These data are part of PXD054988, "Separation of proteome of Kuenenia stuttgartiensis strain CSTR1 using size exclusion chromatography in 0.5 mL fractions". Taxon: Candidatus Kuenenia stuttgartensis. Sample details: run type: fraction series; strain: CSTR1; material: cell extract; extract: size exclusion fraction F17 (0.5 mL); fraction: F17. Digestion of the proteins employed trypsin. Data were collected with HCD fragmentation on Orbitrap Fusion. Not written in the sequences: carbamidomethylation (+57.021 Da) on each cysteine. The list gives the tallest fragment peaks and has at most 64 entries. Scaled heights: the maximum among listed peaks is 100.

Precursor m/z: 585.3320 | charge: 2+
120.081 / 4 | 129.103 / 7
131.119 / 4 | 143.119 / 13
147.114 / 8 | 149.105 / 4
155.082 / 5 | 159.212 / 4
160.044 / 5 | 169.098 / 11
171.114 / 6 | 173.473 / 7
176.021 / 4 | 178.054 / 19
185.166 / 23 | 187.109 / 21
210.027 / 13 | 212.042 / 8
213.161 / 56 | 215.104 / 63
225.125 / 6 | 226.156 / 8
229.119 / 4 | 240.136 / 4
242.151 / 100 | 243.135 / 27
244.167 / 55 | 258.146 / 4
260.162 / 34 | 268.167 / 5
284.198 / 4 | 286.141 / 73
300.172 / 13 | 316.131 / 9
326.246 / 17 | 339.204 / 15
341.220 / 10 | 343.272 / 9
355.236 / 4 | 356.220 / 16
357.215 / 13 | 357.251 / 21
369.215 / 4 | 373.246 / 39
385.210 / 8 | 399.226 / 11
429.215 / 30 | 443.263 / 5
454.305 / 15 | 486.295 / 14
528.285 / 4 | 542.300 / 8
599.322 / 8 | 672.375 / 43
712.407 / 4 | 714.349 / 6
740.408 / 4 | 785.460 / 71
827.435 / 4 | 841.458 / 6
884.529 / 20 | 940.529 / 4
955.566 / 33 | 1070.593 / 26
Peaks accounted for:
mz,ion
147.114,y1 +K
244.167,y2 +P
357.251,y3 +L
486.295,y4 +E
672.375,y5 +W
785.460,y6 +L
884.529,y7 +V
955.566,y8 +A
1070.593,y9 +D
215.104,b2 +VD
286.141,b3 +A
385.210,b4 +V
129.103,y1-H2O
226.156,y2-H2O
187.109,a2
258.146,a3
357.215,a4
143.119,internal AV-CO
171.114,internal AV
185.166,internal VL-CO
213.161,internal VL
225.125,internal EL-H2O
243.135,internal EL
284.198,internal AVL
300.172,internal LW
316.131,internal WE
399.226,internal DAVL
429.215,internal LWE
528.285,internal VLWE
542.300,internal LWEL
Shortlist:
- VDAVLWELPK 0.99
Modifications: none | Molecular formula: C56H88N12O15 | Intensity explained: 63% | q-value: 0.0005 | Observed mass: 1168.649 Da | Order not fixed by the main ion series: none